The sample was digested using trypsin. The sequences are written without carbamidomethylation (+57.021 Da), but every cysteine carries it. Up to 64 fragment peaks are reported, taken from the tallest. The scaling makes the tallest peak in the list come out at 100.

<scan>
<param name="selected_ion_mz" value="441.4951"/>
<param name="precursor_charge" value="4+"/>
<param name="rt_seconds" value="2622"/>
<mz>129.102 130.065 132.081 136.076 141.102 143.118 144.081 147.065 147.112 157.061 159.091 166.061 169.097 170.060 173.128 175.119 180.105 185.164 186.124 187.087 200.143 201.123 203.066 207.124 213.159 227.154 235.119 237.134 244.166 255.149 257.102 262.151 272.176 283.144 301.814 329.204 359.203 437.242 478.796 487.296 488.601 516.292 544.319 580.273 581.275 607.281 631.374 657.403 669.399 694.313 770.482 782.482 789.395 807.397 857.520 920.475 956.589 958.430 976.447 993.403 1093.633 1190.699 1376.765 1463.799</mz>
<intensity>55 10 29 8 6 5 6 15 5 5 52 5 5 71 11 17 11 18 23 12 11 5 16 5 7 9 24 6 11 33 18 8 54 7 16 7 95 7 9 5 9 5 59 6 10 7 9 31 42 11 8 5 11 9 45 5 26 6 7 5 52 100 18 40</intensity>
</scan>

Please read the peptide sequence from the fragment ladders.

The precursor at m/z 441.4951, charge 4+, has a neutral mass of 1761.951 Da.

y ladder, read from the C-terminal end, beginning with water plus a proton (19.018):
y1 175.119: +156.101 = R
y2 262.151: +87.032 = S
y3 359.203: +97.052 = P
y4 487.296: +128.093 = K
y5 544.319: +57.023 = G
y6 657.403: +113.084 = L/I
y7 770.482: +113.079 = L/I
y8 857.520: +87.038 = S
y9 956.589: +99.069 = V
y11 1190.699: +234.110 = perhaps A + Y, or F + S, or H + P (order unknown)
y(n) 1376.765: +186.066 = perhaps W, or A + D, or E + G (order unknown)
y(n) 1463.799: +87.034 = S
Step from the last y ion to MH+: 299.16 = perhaps L/I + W (order unknown)

The steps fix [299.16]S[186.066][234.110]VSLLGKPSR, where a mass stands for residues that they leave open. Mass does not tell L from I, so L stands for either.

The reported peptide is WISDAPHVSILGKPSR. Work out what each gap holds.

Gap 299.16 -> WI (299.163)
Gap 186.066 -> DA (186.064)
Gap 234.110 -> PH (234.112)
The whole peptide comes to 1761.953 Da, against 1761.951 measured.

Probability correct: 0.99
Labelled peaks: 1190.70 y11; 359.20 y3; 544.32 y5; 272.18 a2; 159.09 imm W; 857.52 y8; 1463.80 y14; 657.40 y6; 956.59 y9; 235.12 PH internal; 186.12 GK internal; 1376.77 y13; 175.12 y1; 203.07 SD internal; 180.11 y3++; 173.13 IS-CO internal; 631.37 y12++; 488.60 y14+++; 478.80 y9++; 262.15 y2; 770.48 y7; 329.20 y6++; 437.24 parent-NH3++++; 141.10 AP-CO internal; 237.13 HV internal; 487.30 y4; 207.12 PH-CO internal; 169.10 AP internal; 201.12 IS internal